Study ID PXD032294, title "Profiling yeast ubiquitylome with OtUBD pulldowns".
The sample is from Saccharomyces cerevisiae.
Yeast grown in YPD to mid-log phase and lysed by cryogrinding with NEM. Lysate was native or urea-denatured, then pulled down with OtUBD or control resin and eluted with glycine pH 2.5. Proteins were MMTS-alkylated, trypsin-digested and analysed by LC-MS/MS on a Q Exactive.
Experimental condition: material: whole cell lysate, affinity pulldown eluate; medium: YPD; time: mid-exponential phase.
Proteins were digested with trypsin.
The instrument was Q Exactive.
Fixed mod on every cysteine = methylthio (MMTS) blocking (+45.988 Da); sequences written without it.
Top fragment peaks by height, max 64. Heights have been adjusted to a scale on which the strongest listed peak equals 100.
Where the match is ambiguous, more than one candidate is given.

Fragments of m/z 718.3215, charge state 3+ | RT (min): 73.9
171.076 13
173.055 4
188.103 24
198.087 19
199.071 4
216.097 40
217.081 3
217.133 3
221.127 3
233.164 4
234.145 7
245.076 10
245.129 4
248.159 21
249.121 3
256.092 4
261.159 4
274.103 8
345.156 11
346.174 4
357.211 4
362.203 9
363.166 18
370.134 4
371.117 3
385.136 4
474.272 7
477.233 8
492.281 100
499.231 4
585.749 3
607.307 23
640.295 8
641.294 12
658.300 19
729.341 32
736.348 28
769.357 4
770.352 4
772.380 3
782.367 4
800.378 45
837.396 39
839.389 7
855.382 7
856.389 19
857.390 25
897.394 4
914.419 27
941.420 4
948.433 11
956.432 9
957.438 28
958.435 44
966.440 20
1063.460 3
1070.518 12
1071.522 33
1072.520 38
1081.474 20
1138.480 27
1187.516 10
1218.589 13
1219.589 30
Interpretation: KLDEGDAANTGDETEDPFTK [firm]
Elemental formula: C89H137N23O39
Theoretical neutral mass: 2151.9444 Da
Error: -0.8 ppm
Matched intensity: 61%
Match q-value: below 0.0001
Observed mass: 2151.943 Da
Peak labels:
173.055 → internal GD
188.103 → internal NT-CO
198.087 → internal NT-H2O
216.097 → internal NT
217.081 → internal DE-CO
217.133 → internal PF-CO
221.127 → internal FT-CO
245.076 → internal DE
245.129 → internal PF
248.159 → y2
249.121 → internal FT
256.092 → internal TGD-H2O
274.103 → internal TGD
346.174 → internal PFT
357.211 → b3
474.272 → y4-H2O
492.281 → y4
499.231 → b10-H2O^2
585.749 → b12-NH3^2
607.307 → y5
640.295 → b6-H2O
658.300 → b6
729.341 → b7
736.348 → y6
772.380 → a8
782.367 → b8-H2O
800.378 → b8
837.396 → y7
897.394 → b9-NH3
914.419 → b9
948.433 → y8-H2O
966.440 → y8
1063.460 → y9-H2O
1081.474 → y9
1138.480 → y10
1187.516 → b12